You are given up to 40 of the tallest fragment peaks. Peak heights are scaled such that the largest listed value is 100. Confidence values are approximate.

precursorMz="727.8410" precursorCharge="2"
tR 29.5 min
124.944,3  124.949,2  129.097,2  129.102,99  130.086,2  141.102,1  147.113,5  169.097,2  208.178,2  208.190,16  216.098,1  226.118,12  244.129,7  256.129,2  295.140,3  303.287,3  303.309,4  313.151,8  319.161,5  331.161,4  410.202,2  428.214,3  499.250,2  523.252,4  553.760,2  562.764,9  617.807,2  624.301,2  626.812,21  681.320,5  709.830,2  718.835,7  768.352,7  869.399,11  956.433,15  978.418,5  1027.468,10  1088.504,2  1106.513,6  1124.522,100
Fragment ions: 129.102 = y1-18; 130.086 = y1-17; 141.102 = int(PA-28); 147.113 = y1; 169.097 = int(PA); 216.098 = int(GTG); 244.129 = y2-18; 256.129 = int(PAS); 313.151 = b3-18; 319.161 = y3; 331.161 = b3; 410.202 = b4-18; 428.214 = b4; 499.250 = b5; 523.252 = y5; 553.760 = y12-18^2+; 562.764 = y12^2+; 617.807 = y13-18^2+; 624.301 = y6; 626.812 = y13^2+; 681.320 = y7; 718.835 = parent-18^2+; 768.352 = y8; 869.399 = y9; 956.433 = y10; 1027.468 = y11; 1106.513 = y12-18; 1124.522 = y12
Sequence: SDKPASTSGTGFGDK (firm, 99%)
Chemical formula: C60H95N17O25 | Monoisotopic mass: 1453.6685 Da | Error: -0.7 ppm | Cleavages seen: 11 of 14 | Species: Mus musculus | Neutral mass: 1453.667 Da

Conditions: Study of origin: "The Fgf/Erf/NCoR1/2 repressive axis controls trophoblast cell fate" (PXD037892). Derived from Mus musculus. Sample details: strain: TSGFP trophoblast stem cell line; material: trophoblast stem cells; genotype: Tbl1x-3xFlag overexpression; treatment: PD0325901; dose: 3 µM; extract: anti-FLAG co-immunoprecipitation of nuclear extract, on-bead digest; method: Q Exactive HF. The peptides result from digestion with trypsin. Which fragmentation method? HCD.